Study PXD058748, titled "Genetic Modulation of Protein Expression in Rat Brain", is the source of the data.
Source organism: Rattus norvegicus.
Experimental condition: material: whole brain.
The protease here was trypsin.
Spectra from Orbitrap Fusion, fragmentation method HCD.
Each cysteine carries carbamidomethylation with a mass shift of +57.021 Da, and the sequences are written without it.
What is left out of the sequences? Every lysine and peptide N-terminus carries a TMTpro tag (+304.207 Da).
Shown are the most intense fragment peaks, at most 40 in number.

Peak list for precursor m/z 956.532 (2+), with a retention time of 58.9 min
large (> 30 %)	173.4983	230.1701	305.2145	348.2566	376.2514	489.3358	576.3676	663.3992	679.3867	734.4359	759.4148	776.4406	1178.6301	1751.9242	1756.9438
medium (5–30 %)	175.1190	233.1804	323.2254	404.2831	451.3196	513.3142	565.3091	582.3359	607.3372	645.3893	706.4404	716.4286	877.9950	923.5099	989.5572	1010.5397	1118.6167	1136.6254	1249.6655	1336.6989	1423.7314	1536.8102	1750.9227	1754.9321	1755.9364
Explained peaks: 175.1190 y(1) +R, 582.3359 y(6), 679.3867 y(7) +P, 776.4406 y(8) +P, 923.5099 y(9) +F, 1010.5397 y(10) +S, 1178.6301 y(12) +PA, 1249.6655 y(13) +A, 1336.6989 y(14) +S, 1423.7314 y(15) +S, 1536.8102 y(16) +L, 376.2514 b(1) +A, 489.3358 b(2) +L, 576.3676 b(3) +S, 663.3992 b(4) +S, 734.4359 b(5) +A, 989.5572 b(8) +PAS, 1136.6254 b(9) +F, 565.3091 y(6)-NH3, 759.4148 y(8)-NH3, 645.3893 b(4)-H2O, 716.4286 b(5)-H2O, 1118.6167 b(9)-H2O, 348.2566 a(1), 706.4404 a(5), 305.2145 cleaved tag
Candidates, best first:
1. ALSSAPASFPPPPAAAR (0.99)
Mods: only the fixed ones; Chemical formula: C81[13C]7H139N21[15N]2O24; Calculated mass: 1911.0539 Da; Taxon: Rattus norvegicus; Observed mass: 1911.049 Da